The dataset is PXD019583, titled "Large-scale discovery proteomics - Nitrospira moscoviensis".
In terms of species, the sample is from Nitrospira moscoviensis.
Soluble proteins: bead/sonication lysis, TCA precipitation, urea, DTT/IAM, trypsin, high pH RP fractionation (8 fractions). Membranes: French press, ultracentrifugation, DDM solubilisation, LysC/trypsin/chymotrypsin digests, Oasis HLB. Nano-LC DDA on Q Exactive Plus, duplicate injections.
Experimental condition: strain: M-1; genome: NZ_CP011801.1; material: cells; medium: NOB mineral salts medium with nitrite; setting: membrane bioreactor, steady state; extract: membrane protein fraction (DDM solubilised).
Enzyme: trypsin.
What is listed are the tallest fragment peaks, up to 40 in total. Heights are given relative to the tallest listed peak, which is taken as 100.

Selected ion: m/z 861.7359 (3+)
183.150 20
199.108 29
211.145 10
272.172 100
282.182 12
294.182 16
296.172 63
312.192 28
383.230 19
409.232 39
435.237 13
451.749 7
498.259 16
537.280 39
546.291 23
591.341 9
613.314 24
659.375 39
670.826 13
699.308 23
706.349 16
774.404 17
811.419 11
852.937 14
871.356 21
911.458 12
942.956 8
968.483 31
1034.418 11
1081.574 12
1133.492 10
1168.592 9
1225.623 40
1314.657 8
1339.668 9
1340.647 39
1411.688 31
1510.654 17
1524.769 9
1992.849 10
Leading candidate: [Formyl]-DRGINDGDYVYVDGNPVDRPYR 0.35
Fragment ions:
- 296.172: y(4)²⁺
- 435.237: y(3)
- 451.749: y(7)²⁺
- 537.280: y(9)²⁺
- 591.341: y(4)
- 699.308: b(6)
- 871.356: b(8)
- 942.956: y(16)²⁺
- 1034.418: b(9)
- 1133.492: b(10)
- 1510.654: b(13)
- 1992.849: b(18)